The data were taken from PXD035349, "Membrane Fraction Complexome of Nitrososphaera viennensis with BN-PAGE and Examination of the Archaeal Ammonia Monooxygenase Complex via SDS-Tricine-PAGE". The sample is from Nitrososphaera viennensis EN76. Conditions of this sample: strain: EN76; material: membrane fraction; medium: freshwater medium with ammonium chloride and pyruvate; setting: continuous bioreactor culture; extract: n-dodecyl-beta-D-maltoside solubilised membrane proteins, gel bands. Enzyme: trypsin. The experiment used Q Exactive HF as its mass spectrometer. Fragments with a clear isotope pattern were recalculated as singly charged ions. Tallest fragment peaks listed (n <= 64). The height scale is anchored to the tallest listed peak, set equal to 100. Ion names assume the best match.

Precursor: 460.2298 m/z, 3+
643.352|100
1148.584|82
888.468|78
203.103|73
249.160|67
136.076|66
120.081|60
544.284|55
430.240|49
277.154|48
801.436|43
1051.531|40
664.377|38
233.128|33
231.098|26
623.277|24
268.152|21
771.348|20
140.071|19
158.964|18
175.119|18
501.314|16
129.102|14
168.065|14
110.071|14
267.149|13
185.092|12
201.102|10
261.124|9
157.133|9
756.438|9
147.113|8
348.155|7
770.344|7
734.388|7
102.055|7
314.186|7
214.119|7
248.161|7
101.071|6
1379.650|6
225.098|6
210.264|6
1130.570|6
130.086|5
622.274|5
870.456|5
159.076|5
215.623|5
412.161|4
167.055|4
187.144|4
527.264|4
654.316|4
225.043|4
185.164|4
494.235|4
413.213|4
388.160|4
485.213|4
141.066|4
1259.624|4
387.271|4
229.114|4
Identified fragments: 102.055 -> Imm-E | 110.071 -> Imm-H | 136.076 -> Imm-Y | 175.119 -> y1 | 203.103 -> a2 | 225.098 -> SH internal | 231.098 -> b2 | 233.128 -> PY-CO internal | 261.124 -> PY internal | 348.155 -> PYS internal | 387.271 -> y3 | 388.160 -> YSH internal | 485.213 -> PYSH internal | 501.314 -> y4 | 664.377 -> y5 | 801.436 -> y6 | 870.456 -> y7-H2O | 888.468 -> y7 | 1051.531 -> y8 | 1130.570 -> y9-H2O | 1148.584 -> y9 | 1259.624 -> y10-H2O
Top hit: TEPYSHYNLVR
Est. probability: 99%
Chemical formula: C62H91N17O19
Mass error: -0.1 ppm
Share of listed intensity explained: 46%
Taxon: Nitrososphaera viennensis
Precursor neutral mass: 1377.668 Da